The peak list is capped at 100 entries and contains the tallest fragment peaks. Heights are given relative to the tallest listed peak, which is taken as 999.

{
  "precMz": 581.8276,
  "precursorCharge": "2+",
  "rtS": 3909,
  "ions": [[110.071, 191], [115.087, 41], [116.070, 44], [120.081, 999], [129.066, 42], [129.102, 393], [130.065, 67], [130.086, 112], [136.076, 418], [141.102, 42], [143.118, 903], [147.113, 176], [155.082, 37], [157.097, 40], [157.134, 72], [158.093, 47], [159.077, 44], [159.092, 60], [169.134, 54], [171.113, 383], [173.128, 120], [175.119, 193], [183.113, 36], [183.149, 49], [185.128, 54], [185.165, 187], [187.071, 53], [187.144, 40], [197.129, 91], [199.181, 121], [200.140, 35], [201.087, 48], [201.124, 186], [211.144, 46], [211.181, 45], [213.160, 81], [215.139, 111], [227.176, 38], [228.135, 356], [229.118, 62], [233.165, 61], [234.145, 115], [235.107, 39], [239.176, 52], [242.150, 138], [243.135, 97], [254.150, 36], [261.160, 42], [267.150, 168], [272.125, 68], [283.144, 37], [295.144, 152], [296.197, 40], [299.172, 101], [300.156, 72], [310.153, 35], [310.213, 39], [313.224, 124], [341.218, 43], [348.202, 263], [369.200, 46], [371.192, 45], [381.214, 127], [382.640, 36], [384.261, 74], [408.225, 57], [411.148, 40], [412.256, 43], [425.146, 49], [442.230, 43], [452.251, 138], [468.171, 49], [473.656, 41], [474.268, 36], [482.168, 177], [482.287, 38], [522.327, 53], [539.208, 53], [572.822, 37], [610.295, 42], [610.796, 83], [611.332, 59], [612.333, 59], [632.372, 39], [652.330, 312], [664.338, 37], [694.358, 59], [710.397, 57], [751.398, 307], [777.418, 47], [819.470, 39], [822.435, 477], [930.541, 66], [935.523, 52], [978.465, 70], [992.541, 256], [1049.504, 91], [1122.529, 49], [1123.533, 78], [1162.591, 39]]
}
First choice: GIGLAVAEAFSK, probability 99%
Mods: none | Precursor neutral mass: 1161.641 Da
Fragment assignments: 120.081 = immonium F | 143.118 = a2 | 822.435 = y8 | 129.102 = y1-H2O | 171.113 = b2 | 228.135 = b3 | 652.330 = y6 | 751.398 = y7 | 992.541 = y10 | 147.113 = y1 | 452.251 = y4 | 242.150 = GLA internal | 381.214 = y3 | 313.224 = a4 | 234.145 = y2 | 130.086 = y1-NH3 | 384.261 = a5 | 157.134 = LA-CO internal | 300.156 = VAE internal | 272.125 = AEA internal | 185.128 = LA internal | 935.523 = y9 | 201.087 = AE internal | 371.192 = AVAE internal | 341.218 = b4 | 412.256 = b5 | 235.107 = FS internal | 572.822 = prec-H2O^2 | 200.140 = a3

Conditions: Peptides were produced with trypsin as the protease. Instrument: Orbitrap Exploris 480 (fragmentation by HCD).